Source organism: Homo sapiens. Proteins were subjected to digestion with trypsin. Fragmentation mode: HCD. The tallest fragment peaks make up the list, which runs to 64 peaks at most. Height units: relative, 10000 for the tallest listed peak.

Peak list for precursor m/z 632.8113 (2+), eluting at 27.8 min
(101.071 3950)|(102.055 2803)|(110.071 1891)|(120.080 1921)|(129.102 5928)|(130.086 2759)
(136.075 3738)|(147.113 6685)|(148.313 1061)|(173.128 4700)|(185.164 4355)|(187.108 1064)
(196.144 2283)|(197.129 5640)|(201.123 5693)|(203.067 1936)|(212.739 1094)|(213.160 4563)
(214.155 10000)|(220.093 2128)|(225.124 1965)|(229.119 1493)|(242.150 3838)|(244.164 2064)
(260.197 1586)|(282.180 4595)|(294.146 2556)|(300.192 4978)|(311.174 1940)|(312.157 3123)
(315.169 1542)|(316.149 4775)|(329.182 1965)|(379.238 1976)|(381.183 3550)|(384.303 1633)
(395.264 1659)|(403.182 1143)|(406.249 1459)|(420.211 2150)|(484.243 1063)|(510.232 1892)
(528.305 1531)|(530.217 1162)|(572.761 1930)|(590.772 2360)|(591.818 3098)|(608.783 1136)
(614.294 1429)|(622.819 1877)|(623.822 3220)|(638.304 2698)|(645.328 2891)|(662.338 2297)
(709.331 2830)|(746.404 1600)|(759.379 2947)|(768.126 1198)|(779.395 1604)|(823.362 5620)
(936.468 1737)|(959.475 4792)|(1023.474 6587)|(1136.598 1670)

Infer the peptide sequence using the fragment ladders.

Neutral precursor mass: 1263.608 Da, from m/z 632.8113 at charge 2+.

In the y series, reading runs from the C-terminus and begins at water plus a proton (19.018):
y1 147.113: +128.095 = K
y2 294.146: +147.033 = M(+15.99)
y3 381.183: +87.037 = S
y4 510.232: +129.049 = E
y6 709.331: +199.099 = a gap (could be A + Q, in either order)
y7 823.362: +114.031 = N
y9 1023.474: +200.112 = a gap (could be L/I + S, or T + V, in either order)
Remaining mass between the last y ion and MH+: 241.14 = a gap (could be L/I + Q, in either order)

b series, N-terminal residue first, counted from a proton (1.007):
b2 242.150: +241.143 = a gap (could be L/I + Q, in either order)
b3 329.182: +87.032 = S

b 329.182 plus y 823.362 differs from the neutral mass plus two protons by 113.08 = L/I

Putting the steps together: [241.143 Da]SLN[199.099 Da]ESM(ox)K. This is not a full sequence. Any L could be I.

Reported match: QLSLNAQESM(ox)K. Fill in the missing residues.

241.143 Da is QL, whose residues add up to 241.143.
199.099 Da is AQ, whose residues add up to 199.096.
Whole peptide: calculated 1263.613 Da, measured 1263.608.

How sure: 99%
Peak assignments:
214.155  a2
147.113  y1
1023.474  y9
129.102  y1-H2O
823.362  y7
959.475  y9-CH4SO
101.071  a1
242.150  b2
381.183  y3
312.157  b3-NH3
709.331  y6
102.055  immonium E
130.086  y1-NH3
294.146  y2
225.124  b2-NH3
329.182  b3
311.174  b3-H2O
510.232  y4
315.169  SLN internal
403.182  y7-H2O^2